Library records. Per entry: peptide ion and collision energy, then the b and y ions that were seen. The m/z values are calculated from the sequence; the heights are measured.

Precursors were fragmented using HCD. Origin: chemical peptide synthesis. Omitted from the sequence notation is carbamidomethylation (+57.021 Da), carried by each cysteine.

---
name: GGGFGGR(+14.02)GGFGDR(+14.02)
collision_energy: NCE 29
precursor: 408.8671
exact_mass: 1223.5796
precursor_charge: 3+
MZ: [115.050, 172.072, 189.135, 361.183, 425.220, 453.731, 527.265, 555.776, 565.273, 584.286, 622.294]
int: [7, 4, 9, 2, 7, 100, 19, 26, 1, 2, 6]
assignment: ["b2", "b3", "y1", "y3", "y8 2+", "y9 2+", "y10 2+", "y11 2+", "y5", "y12 2+", "y6"]

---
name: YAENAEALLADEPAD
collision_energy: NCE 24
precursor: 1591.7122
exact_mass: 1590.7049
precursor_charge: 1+
MZ: [302.135, 678.273, 730.325, 749.310, 843.409, 862.394, 914.447, 975.478, 1043.489, 1046.515, 1161.542, 1290.585, 1387.638, 1458.675]
int: [3, 4, 12, 10, 11, 30, 6, 51, 3, 36, 31, 100, 2, 8]
assignment: ["y3", "b6", "y7", "b7", "y8", "b8", "y9", "b9", "y10", "b10", "b11", "b12", "b13", "b14"]

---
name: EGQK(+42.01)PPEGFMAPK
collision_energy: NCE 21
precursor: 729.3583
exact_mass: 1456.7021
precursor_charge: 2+
MZ: [244.166, 315.130, 315.203, 446.243, 485.235, 487.244, 572.297, 582.288, 636.326, 650.333, 664.837, 876.428, 973.481, 1143.587, 1214.551]
int: [9, 2, 4, 1, 27, 8, 9, 1, 3, 2, 1, 7, 100, 6, 4]
assignment: ["y2", "b3", "y3", "y4", "b4", "y9 2+", "y10 2+", "b5", "y11 2+", "y6", "y12 2+", "y8", "y9", "y10", "b11"]

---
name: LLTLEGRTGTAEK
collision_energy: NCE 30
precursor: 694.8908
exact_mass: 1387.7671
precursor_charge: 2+
MZ: [147.113, 227.175, 276.155, 328.223, 347.193, 410.220, 448.240, 505.262, 531.283, 581.807, 606.309, 621.838, 638.349, 762.410, 783.472, 819.432, 948.474, 1042.589, 1061.559, 1113.626, 1162.606, 1242.669, 1275.690]
int: [30, 48, 11, 32, 11, 3, 3, 4, 19, 100, 6, 3, 36, 4, 5, 46, 48, 8, 34, 17, 80, 26, 5]
assignment: ["y1", "b2", "y2", "b3", "y3", "y8 2+", "y4", "y5", "y10 2+", "y11 2+", "y6", "b12 2+", "y12 2+", "y7", "b7", "y8", "y9", "b10", "y10", "b11", "y11", "b12", "y12"]

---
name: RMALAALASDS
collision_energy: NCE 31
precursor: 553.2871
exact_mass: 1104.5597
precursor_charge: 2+
MZ: [106.050, 221.077, 272.157, 307.676, 308.109, 359.186, 364.218, 379.146, 399.736, 443.252, 472.270, 492.230, 543.307, 614.344, 727.428, 798.465, 885.497, 1000.524]
int: [9, 34, 6, 14, 14, 2, 30, 8, 12, 3, 6, 2, 19, 100, 89, 64, 26, 7]
assignment: ["y1", "y2", "b5 2+", "b6 2+", "y3", "b3", "b7 2+", "y4", "b8 2+", "b9 2+", "b4", "y5", "b5", "b6", "b7", "b8", "b9", "b10"]

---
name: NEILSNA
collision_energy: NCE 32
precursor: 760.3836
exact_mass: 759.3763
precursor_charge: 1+
MZ: [204.098, 244.093, 291.130, 357.177, 404.214, 470.261, 517.298, 557.293]
int: [11, 100, 6, 88, 4, 7, 2, 2]
assignment: ["y2", "b2", "y3", "b3", "y4", "b4", "y5", "b5"]

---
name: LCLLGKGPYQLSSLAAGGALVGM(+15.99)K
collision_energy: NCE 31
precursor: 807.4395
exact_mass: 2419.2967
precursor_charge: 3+
MZ: [147.113, 274.122, 294.148, 351.170, 387.206, 450.238, 500.290, 563.322, 565.805, 622.347, 634.359, 665.863, 685.407, 691.381, 709.379, 709.887, 742.428, 748.402, 801.440, 819.439, 890.476, 893.980, 961.014, 986.040, 1002.544, 1003.560, 1074.098, 1090.593, 1130.603, 1177.625, 1243.687, 1290.709, 1417.751, 1418.767]
int: [13, 100, 9, 56, 72, 29, 19, 16, 32, 30, 10, 5, 26, 40, 8, 5, 6, 81, 9, 78, 70, 3, 5, 4, 14, 21, 5, 15, 18, 19, 11, 5, 3, 3]
assignment: ["y1", "b2", "y2", "y3", "b3", "y4", "b4", "y5", "b10 2+", "b11 2+", "y6", "b12 2+", "b6", "y7", "b13 2+", "y15 2+", "b7", "y8", "b15 2+", "y9", "y10", "b18 2+", "y20 2+", "b20 2+", "b9", "y11", "y22 2+", "y12", "b10", "y13", "b11", "y14", "b13", "y15"]

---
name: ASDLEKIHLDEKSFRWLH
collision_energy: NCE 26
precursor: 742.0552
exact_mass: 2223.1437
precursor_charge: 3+
MZ: [156.077, 159.076, 269.161, 274.103, 387.187, 423.224, 447.738, 455.240, 487.272, 504.280, 516.230, 551.793, 561.793, 609.307, 611.341, 626.314, 644.325, 665.849, 690.362, 733.878, 734.378, 757.409, 758.410, 790.920, 845.442, 854.968, 885.463, 894.468, 919.489, 973.537, 976.031, 978.502, 1007.552, 1033.545, 1035.044, 1077.061, 1102.579, 1122.579, 1217.606, 1251.622, 1330.690]
int: [100, 10, 7, 34, 11, 3, 7, 4, 13, 3, 14, 56, 17, 16, 4, 12, 3, 21, 37, 11, 55, 16, 15, 35, 34, 42, 4, 9, 45, 8, 14, 6, 6, 24, 57, 5, 9, 18, 10, 4, 2]
assignment: ["y1", "b2", "y2", "b3", "b4", "y6 2+", "b8 2+", "y3", "y7 2+", "b9 2+", "b5", "y8 2+", "b10 2+", "y9 2+", "y4", "b11 2+", "b6", "y10 2+", "b12 2+", "b13 2+", "y11 2+", "b7", "y5", "y12 2+", "y6", "y13 2+", "b15 2+", "b8", "y14 2+", "y7", "y15 2+", "b16 2+", "b9", "y16 2+", "b17 2+", "y17 2+", "y8", "b10", "y9", "b11", "y10"]

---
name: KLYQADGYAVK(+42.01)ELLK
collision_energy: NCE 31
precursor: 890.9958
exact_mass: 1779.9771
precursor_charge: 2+
MZ: [147.113, 242.186, 260.197, 373.281, 405.250, 502.324, 533.308, 604.345, 640.338, 672.429, 704.859, 719.372, 771.497, 842.535, 939.457, 1005.598, 1010.494, 1062.619, 1109.563, 1177.646, 1248.683, 1279.668, 1376.742, 1408.711, 1521.795, 1539.805, 1634.879, 1652.889]
int: [55, 49, 60, 49, 36, 40, 11, 19, 19, 79, 13, 45, 38, 47, 28, 15, 47, 81, 79, 74, 100, 11, 38, 26, 15, 51, 6, 15]
assignment: ["y1", "b2", "y2", "y3", "b3", "y4", "b4", "b5", "b11 2+", "y5", "b12 2+", "b6", "y6", "y7", "b8", "y8", "b9", "y9", "b10", "y10", "y11", "b11", "y12", "b12", "b13", "y13", "b14", "y14"]

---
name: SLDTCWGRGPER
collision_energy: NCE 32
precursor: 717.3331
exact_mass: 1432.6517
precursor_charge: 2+
MZ: [175.119, 201.123, 316.150, 401.214, 417.198, 429.222, 458.236, 509.238, 559.762, 577.229, 617.275, 671.358, 976.431, 1017.468, 1033.452, 1259.547]
int: [29, 10, 9, 3, 3, 1, 13, 3, 100, 3, 8, 1, 5, 1, 2, 13]
assignment: ["y1", "b2", "b3", "y3", "b4", "y7 2+", "y4", "y8 2+", "y9 2+", "b5", "y10 2+", "y6", "b8", "y8", "b9", "b11"]

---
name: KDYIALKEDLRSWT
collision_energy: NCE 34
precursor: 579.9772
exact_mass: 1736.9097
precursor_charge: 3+
MZ: [120.066, 244.129, 306.145, 393.177, 407.193, 481.271, 517.767, 520.277, 538.785, 549.278, 574.309, 591.314, 609.828, 662.362, 666.370, 704.398, 716.893, 747.901, 777.389, 805.415, 906.432, 1034.526, 1147.611, 1218.648]
int: [30, 30, 3, 11, 14, 5, 43, 19, 5, 16, 68, 35, 27, 100, 16, 22, 3, 19, 62, 41, 100, 46, 16, 24]
assignment: ["y1", "b2", "y2", "y3", "b3", "b8 2+", "y8 2+", "b4", "b9 2+", "y4", "y9 2+", "b5", "y10 2+", "y5", "y11 2+", "b6", "b12 2+", "y12 2+", "y6", "y13 2+", "y7", "y8", "y9", "y10"]

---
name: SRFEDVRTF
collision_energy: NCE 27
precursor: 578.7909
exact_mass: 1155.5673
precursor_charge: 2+
MZ: [166.086, 244.140, 267.134, 423.235, 445.728, 457.224, 496.251, 520.251, 522.303, 635.278, 637.330, 734.347, 766.373, 913.441]
int: [3, 4, 4, 1, 11, 1, 5, 4, 100, 97, 4, 2, 2, 7]
assignment: ["y1", "b2", "y2", "y3", "b7 2+", "y7 2+", "b8 2+", "b4", "y4", "b5", "y5", "b6", "y6", "y7"]

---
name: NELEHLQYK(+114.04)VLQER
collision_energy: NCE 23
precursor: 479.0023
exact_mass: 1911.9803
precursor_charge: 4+
MZ: [175.119, 216.614, 244.093, 273.156, 304.162, 322.690, 357.177, 430.910, 432.220, 443.759, 456.902, 476.597, 494.596, 519.611, 525.291, 545.304, 557.306, 589.320, 600.320, 644.373, 645.862, 714.391, 778.913, 886.510]
int: [3, 2, 25, 5, 13, 2, 4, 2, 46, 10, 4, 8, 5, 64, 22, 46, 100, 7, 22, 22, 4, 6, 2, 2]
assignment: ["y1", "y3 2+", "b2", "y4 2+", "y2", "y5 2+", "b3", "y9 3+", "y3", "y6 2+", "b10 3+", "y10 3+", "b11 3+", "y11 3+", "y7 2+", "y4", "y12 3+", "y8 2+", "y13 3+", "y5", "y9 2+", "y10 2+", "y11 2+", "y6"]